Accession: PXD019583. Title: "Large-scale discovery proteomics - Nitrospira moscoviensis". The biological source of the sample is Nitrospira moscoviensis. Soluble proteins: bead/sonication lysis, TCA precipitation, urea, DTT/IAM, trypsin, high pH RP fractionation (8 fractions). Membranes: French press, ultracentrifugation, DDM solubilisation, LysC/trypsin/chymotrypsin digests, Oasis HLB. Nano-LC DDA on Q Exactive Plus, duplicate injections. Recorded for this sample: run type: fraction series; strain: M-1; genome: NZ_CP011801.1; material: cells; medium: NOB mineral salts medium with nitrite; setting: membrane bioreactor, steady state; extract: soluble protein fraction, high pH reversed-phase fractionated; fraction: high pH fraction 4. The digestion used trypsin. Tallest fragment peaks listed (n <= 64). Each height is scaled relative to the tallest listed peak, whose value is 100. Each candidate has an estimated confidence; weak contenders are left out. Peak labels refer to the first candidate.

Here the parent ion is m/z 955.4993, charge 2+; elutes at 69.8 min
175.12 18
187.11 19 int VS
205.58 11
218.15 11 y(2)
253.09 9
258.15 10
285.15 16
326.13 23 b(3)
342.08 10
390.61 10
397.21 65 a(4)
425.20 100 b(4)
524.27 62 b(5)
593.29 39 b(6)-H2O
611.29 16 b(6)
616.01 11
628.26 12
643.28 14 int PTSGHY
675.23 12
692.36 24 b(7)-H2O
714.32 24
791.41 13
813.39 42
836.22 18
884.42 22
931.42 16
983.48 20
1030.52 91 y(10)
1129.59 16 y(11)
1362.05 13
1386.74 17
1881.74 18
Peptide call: [Gln->pyro-Glu]-QVDVVSVAVPTSGHYAVAK [very likely]
PTMs: cyclisation to pyroglutamate on the N-terminus | Molecular formula: C86H136N22O27 | Precursor error: -5.5 ppm | Backbone bonds with an ion: 7 of 18 | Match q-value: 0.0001 | Organism: Nitrospira moscoviensis | Stretches of unproven order: Q1-D3, V7-A8, P10-V17, A18-K19